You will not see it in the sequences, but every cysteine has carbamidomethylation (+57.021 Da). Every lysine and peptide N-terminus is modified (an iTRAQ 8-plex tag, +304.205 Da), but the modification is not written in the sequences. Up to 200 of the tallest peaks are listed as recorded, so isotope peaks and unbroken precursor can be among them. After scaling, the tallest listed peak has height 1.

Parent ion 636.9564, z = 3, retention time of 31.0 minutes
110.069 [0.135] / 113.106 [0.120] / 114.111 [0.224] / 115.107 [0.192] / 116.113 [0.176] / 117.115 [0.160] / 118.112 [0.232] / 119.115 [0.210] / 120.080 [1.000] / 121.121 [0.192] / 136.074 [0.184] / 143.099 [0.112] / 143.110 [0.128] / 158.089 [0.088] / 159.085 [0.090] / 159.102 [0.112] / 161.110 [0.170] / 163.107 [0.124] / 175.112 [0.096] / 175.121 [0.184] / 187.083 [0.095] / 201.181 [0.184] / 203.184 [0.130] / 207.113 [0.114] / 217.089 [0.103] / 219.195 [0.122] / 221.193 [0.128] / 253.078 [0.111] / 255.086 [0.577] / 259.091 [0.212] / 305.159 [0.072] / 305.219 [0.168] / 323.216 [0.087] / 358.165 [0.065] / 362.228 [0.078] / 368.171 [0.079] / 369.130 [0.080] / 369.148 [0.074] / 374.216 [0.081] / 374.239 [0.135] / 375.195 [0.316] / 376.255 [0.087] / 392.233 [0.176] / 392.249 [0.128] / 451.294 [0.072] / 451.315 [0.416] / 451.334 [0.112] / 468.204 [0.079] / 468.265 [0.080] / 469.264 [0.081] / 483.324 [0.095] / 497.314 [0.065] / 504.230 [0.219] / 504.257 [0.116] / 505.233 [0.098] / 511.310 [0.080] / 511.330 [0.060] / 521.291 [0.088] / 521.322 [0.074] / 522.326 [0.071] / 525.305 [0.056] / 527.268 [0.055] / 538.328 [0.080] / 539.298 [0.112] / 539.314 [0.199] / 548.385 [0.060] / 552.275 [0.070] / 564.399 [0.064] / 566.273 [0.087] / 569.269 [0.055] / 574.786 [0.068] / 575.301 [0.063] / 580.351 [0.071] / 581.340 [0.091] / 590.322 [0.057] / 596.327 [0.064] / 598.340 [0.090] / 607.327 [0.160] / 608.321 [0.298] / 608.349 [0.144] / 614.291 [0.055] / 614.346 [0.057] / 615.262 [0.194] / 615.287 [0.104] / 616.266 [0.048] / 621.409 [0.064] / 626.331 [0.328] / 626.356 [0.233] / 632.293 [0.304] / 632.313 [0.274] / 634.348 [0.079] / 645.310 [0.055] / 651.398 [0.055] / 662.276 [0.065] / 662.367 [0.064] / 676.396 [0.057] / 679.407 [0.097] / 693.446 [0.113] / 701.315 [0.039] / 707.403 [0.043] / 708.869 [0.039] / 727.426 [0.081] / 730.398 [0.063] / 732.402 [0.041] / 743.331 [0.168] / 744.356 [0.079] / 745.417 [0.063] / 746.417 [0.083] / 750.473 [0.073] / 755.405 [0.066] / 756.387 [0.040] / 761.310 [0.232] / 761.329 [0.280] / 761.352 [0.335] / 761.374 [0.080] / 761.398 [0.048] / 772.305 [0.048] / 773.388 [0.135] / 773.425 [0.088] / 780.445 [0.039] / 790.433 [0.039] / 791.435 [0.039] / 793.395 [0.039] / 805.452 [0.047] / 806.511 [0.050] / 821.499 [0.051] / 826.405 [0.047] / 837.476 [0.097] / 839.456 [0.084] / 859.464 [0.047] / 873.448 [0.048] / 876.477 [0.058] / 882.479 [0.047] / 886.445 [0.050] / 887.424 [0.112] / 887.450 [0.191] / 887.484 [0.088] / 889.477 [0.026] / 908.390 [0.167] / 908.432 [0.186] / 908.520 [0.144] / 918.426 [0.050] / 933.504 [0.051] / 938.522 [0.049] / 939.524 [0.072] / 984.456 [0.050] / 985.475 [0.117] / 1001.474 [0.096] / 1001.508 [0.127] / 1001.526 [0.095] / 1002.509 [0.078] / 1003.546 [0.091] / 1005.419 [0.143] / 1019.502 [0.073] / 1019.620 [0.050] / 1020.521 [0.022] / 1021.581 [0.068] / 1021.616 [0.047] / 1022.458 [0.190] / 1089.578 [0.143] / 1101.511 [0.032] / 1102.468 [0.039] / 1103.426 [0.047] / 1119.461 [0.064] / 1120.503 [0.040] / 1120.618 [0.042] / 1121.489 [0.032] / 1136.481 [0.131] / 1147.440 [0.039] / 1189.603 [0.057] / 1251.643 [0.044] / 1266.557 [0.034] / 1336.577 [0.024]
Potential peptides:
- SFSFNNFEQEAER 99%
Mods: only the fixed ones
Theoretical neutral mass: 1907.8957 Da
Explained intensity: 32%
Backbone bonds with an ion: 11 of 12
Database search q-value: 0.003
Protein's organism: Arachis hypogaea
Precursor neutral mass: 1907.847 Da
Order taken from the database: A11-E12
Peak identities:
ion	m/z
y1	175.121
y3	375.195
y4	504.230
y5	632.293
y6	761.352
y7	908.390
y8	1022.458
y9	1136.481
b1	392.249
b2	539.314
b3	626.356
b4	773.425
b5	887.450
b6	1001.508
y1-NH3	158.089
y3-NH3	358.165
y5-H2O	614.291
y5-NH3	615.262
y6-H2O	743.331
y8-NH3	1005.419
y9-NH3	1119.461
y10-NH3	1266.557
b2-H2O	521.291
b3-H2O	608.321
b4-H2O	755.405
b6-NH3	984.456
a2	511.310
a3	598.340
a4	745.417
a5	859.464
tag reporter	113.106
tag reporter	114.111
tag reporter	115.107
tag reporter	116.113
tag reporter	117.115
tag reporter	118.112
tag reporter	119.115
tag reporter	121.121
y4 isotope	505.233
y5-NH3 isotope	616.266
b6 isotope	1002.509

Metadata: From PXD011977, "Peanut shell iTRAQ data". Sample from Arachis hypogaea. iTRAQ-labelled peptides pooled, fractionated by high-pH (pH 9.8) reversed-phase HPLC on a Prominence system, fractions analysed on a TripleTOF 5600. Recorded for this sample: run type: fraction series; material: shell; extract: high-pH reversed-phase peptide fraction; itraq channels: mixed treatment conditions. Enzyme: trypsin. Measured on TripleTOF 5600.